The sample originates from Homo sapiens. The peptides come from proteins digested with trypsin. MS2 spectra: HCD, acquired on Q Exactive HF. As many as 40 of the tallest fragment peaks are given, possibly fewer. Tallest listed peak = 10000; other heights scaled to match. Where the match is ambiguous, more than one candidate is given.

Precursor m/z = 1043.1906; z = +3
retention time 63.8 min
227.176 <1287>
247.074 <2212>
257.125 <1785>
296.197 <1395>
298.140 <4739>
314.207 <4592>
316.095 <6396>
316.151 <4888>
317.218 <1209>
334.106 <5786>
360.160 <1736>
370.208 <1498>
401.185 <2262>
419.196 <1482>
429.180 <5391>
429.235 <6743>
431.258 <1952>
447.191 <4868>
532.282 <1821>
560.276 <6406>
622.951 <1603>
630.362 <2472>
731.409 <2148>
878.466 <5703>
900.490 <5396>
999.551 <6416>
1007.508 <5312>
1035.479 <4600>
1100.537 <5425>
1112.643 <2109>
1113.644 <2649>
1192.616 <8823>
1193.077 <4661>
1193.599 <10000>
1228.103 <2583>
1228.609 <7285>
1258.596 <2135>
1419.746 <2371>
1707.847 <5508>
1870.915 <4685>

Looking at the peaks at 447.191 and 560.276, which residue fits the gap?
For a gap of 113.085, the match is leucine or isoleucine (L/I), with residue mass 113.084.

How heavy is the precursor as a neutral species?
With 1.00728 as the proton mass, (m/z − 1.00728) × 3 = 3126.550 Da.

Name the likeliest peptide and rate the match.
MDSLLIAGQINTYC(cam)QNIK(cam)EFTAQNLGK
Match confidence: 85%

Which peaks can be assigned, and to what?
* 227.176 = int(LL)
* 247.074 = b2
* 257.125 = int(AGQ)
* 296.197 = int(SLL-H2O)
* 298.140 = int(DSL-H2O)
* 314.207 = int(SLL)
* 316.095 = b3-H2O
* 316.151 = int(DSL)
* 317.218 = y3
* 334.106 = b3
* 370.208 = int(IAGQ)
* 419.196 = a4
* 429.180 = b4-H2O
* 429.235 = int(DSLL)
* 431.258 = y4
* 447.191 = b4
* 532.282 = a5
* 560.276 = b5
* 630.362 = y6
* 731.409 = y7
* 878.466 = y8
* 1007.508 = y9
* 1192.616 = y10
* 1228.103 = y21++
* 1228.609 = y21++ 13C
* 1419.746 = y12
* 1707.847 = y14
* 1870.915 = y15

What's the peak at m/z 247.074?
The ion b2 gives the peak at m/z 247.074; it corresponds to the first 2 residues (MD), charge 1+.

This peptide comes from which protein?
Eukaryotic translation initiation factor 3 subunit H (EIF3H, O15372), residues 314 to 340.

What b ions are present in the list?
b2, b3, b4 and b5.